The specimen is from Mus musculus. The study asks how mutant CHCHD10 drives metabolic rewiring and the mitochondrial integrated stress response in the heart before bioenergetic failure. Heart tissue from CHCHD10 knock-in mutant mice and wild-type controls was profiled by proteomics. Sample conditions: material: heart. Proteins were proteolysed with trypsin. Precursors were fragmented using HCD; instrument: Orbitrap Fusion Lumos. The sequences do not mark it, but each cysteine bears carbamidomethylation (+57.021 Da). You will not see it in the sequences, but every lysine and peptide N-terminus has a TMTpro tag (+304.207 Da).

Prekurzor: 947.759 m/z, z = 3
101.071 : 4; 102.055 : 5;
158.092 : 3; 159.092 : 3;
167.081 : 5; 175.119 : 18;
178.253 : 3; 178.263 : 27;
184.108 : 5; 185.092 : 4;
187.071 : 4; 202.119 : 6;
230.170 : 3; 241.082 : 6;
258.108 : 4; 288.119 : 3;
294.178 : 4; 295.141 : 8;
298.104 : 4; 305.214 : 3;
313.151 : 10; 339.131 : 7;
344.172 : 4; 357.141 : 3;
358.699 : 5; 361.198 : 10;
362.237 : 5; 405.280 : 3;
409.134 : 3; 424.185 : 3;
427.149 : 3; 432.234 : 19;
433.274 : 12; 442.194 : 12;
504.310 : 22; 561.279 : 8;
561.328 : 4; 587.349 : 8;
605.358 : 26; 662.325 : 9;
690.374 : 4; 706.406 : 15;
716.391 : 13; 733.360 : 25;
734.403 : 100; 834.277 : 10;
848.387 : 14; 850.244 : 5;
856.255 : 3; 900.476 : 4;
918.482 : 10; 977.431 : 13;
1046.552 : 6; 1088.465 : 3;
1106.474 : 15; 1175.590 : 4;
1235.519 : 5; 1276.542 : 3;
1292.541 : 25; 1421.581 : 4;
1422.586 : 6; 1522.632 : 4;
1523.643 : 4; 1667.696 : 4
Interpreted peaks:
| m/z | ion |
|---|---|
| 175.12 | y1 |
| 361.20 | y2 |
| 432.23 | y3 |
| 561.28 | y4 |
| 662.33 | y5 |
| 733.36 | y6 |
| 848.39 | y7 |
| 977.43 | y8 |
| 1106.47 | y9 |
| 1235.52 | y10 |
| 1292.54 | y11 |
| 1421.58 | y12 |
| 1522.63 | y13 |
| 362.24 | b1 |
| 433.27 | b2 |
| 504.31 | b3 |
| 605.36 | b4 |
| 734.40 | b5 |
| 918.48 | b7 |
| 1046.55 | b8 |
| 1175.59 | b9 |
| 158.09 | y1-17 |
| 344.17 | y2-17 |
| 1088.47 | y9-18 |
| 587.35 | b4-18 |
| 716.39 | b5-18 |
| 900.48 | b7-18 |
| 405.28 | a2 |
| 706.41 | a5 |
| 167.08 | int PS-18 |
| 185.09 | int PS |
| 187.07 | int EG |
| 258.11 | int QE |
| 288.12 | int TEG |
| 295.14 | int PSQ-18 |
| 313.15 | int PSQ |
| 442.19 | int EPSQ |
| 101.07 | Imm-Q |
| 102.06 | Imm-E |
| 159.09 | Imm-W |
| 305.21 | intact tag |
| 1422.59 | y12 13C |
| 1523.64 | y13 13C |
What it could be:
1. GAATEPSQEGSTEGEEEDATEAWR, probability 0.99
Modifications: only the fixed ones; Molecular formula: C110[13C]7H178N30[15N]2O50; Theoretical neutral mass: 2840.2545 Da; Explained intensity: 80%; Backbone bonds with an ion: 21 of 23; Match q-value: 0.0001; Protein's organism: Mus musculus; Precursor neutral mass: 2840.255 Da; Stretches of unproven order: P6-S7, G10-S11